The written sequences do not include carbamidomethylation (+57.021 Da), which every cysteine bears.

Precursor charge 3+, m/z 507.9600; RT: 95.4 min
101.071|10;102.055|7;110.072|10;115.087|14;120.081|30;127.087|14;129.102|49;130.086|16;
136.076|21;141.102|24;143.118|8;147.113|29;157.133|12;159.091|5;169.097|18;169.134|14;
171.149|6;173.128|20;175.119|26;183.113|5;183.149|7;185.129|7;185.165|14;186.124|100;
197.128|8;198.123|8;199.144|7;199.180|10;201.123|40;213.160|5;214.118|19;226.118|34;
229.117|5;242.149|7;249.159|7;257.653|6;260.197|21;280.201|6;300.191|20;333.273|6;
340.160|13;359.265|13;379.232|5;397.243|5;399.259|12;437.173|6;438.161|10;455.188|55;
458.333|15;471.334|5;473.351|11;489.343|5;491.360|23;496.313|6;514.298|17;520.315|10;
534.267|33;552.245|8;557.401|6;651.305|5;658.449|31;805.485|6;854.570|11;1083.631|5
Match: NVPQNDPVTVVVLK
How sure: near certain, 99%
PTMs: none | Chemical formula: C68H116N18O21 | Theoretical neutral mass: 1520.8562 Da | Error: +1.3 ppm | Matched intensity: 45% | Protein match: Myeloid cell nuclear differentiation antigen (MNDA, P41218) | Location: 205-218 | Precursor neutral mass: 1520.858 Da | Order not shown by the fragments: N1-V2, P3-Q4, N5-D6, P7-V8
Marked peaks:
- 147.113: y(1) +K
- 260.197: y(2) +L
- 359.265: y(3) +V
- 458.333: y(4) +V
- 557.401: y(5) +V
- 658.449: y(6) +T
- 854.570: y(8) +PV
- 1083.631: y(10) +ND
- 214.118: b(2) +NV
- 129.102: y(1)-H2O
- 130.086: y(1)-NH3
- 186.124: a(2)
- 300.191: internal-VTV
- 340.160: internal-PQN
- 397.243: internal-PVTV
- 399.259: internal-VTVV
- 455.188: internal-PQND
- 496.313: internal-PVTVV
- 552.245: internal-PQNDP
- 651.305: internal-PQNDPV
- 101.071: imm Q

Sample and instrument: The analysed material came from Homo sapiens. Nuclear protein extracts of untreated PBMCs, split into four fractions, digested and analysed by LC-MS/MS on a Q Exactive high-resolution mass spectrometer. Sample details: material: peripheral blood mononuclear cells; treatment: untreated control; extract: nuclear proteins; method: Q Exactive LC-MS/MS. Protease: trypsin. The data were collected using HCD fragmentation.